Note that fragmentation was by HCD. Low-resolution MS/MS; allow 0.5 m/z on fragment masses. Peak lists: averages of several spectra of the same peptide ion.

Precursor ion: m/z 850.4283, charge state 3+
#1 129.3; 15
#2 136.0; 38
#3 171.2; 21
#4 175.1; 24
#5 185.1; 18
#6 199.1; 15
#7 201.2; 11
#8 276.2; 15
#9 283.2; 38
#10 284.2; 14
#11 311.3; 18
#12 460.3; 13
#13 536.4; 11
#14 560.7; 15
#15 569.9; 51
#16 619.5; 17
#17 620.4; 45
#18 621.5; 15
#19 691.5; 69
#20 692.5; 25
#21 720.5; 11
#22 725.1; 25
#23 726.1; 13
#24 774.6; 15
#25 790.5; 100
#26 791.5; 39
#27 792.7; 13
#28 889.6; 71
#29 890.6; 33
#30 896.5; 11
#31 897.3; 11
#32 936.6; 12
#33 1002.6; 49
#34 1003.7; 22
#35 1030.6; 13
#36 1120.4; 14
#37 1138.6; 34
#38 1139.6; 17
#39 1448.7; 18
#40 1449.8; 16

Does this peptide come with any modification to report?
Yes. Modification entry: carbamidomethylation on C19.

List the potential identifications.
YFPSVHDLASESDVLVVAC[+57.0215]ALTR (99%)

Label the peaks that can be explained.
175.1 y1 +R, 276.2 y2 +T, 460.3 y4 +AL, 620.4 y5 +C[+57.0215], 691.5 y6 +A, 790.5 y7 +V, 889.6 y8 +V, 1002.6 y9 +L, 1120.4 y21^2, 311.3 b2 +YF, 1030.6 b9, 1448.7 b13, 725.1 b13^2, 774.6 b14^2 +V, 283.2 a2, 136.0 imm. Y, 621.5 y5 isotope, 692.5 y6 isotope, 791.5 y7 isotope, 890.6 y8 isotope, 1003.7 y9 isotope, 1449.8 b13 isotope

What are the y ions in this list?
y1, y2, y4, y5, y6, y7, y8, y9 and y21.

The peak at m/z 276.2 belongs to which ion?
Ion y2 is the peak at m/z 276.2: the last 2 residues (TR), charge 1+.